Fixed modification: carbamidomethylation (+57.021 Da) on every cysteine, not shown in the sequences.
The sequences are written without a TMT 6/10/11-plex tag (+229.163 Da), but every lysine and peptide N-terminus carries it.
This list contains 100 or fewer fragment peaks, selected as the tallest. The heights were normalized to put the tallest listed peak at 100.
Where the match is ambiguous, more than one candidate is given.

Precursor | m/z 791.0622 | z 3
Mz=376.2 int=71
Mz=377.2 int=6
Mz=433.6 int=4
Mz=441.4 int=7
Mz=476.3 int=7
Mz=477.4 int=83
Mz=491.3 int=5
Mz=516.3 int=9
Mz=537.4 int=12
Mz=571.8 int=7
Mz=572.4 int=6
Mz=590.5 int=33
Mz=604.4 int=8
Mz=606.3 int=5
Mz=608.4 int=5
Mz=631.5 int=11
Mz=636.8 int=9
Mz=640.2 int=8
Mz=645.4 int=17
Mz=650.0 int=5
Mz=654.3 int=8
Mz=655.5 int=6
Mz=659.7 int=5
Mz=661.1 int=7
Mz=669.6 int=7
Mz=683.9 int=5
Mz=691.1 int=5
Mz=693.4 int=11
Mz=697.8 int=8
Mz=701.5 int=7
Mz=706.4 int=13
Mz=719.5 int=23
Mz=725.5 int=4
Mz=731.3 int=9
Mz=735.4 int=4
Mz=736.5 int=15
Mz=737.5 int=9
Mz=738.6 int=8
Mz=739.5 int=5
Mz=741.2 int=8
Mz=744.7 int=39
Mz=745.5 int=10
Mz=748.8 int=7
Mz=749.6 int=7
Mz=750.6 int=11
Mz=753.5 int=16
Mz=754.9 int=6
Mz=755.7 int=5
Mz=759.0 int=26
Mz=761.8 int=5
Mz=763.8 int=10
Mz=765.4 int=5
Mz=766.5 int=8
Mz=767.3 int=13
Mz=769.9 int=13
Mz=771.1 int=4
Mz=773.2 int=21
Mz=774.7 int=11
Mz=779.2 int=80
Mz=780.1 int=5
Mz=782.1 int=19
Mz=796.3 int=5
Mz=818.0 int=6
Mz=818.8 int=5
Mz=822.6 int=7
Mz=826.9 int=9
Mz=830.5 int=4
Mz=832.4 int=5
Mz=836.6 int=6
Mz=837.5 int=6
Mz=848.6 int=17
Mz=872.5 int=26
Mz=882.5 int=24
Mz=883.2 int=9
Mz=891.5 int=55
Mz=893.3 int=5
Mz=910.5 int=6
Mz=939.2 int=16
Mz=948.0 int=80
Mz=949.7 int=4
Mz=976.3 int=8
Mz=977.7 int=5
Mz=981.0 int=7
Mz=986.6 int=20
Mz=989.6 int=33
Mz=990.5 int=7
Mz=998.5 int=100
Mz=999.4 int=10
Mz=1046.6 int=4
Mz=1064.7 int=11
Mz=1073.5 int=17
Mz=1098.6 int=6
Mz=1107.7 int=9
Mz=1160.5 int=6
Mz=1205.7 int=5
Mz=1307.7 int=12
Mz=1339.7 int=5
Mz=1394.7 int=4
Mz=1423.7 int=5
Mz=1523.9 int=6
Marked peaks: y1+ = 376.2 | y2+ = 477.4 | y3+ = 590.5 | y4+ = 719.5 | y5+ = 848.6 | y6+ = 977.7 | y7+ = 1064.7 | y8++ = 606.3 | y9++ = 650.0 | y10++ = 693.4 | y11++ = 750.6 | b3+ = 516.3 | b4+ = 631.5 | b5+ = 744.7 | b6+ = 872.5 | b7+ = 986.6 | b8+ = 1073.5 | b8++ = 537.4 | b10+ = 1307.7 | b11+ = 1394.7 | b11++ = 697.8 | b13++ = 826.9 | b14++ = 891.5 | b15++ = 948.0 | b16++ = 998.5 | y4-H2O+ = 701.5 | y7-H2O+ = 1046.6 | b10-H2O++ = 645.4 | b12-H2O++ = 753.5 | b13-H2O++ = 818.0 | b14-H2O++ = 882.5 | b15-H2O++ = 939.2 | b16-H2O++ = 989.6 | y1+ 13C = 377.2 | b5+ 13C = 745.5
Proposed peptide: NATDLQNSSM[Oxidation]SEEELTK, probability 99%
Formula: C91[13C]8H165N23[15N]2O39S | Calculated mass: 2370.1626 Da | Precursor error: +0.9 ppm | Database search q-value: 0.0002 | Organism: Homo sapiens | Order not shown by the fragments: N1-T3

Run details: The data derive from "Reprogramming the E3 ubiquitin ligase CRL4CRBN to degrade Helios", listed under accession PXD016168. This sample is of Homo sapiens origin. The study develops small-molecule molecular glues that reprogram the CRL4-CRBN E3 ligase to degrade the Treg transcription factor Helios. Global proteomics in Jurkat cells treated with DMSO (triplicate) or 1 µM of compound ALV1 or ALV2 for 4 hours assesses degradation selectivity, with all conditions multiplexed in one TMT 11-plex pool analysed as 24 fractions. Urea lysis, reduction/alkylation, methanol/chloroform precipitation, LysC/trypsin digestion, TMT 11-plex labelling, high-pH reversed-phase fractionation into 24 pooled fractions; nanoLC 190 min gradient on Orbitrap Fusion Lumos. The sample: run type: fraction series; strain: Jurkat; material: cells; health: T-cell acute lymphoblastic leukemia cell line; time: 4 hours; tmt channels: vehicle (DMSO) x3, ALV1 1 µM, ALV2 1 µM; fraction: 18. Enzyme used for proteolysis: trypsin. The instrument in this experiment was Orbitrap Fusion Lumos; ions were fragmented by CID. Fragments were measured at unit resolution, so match them within 0.5 m/z.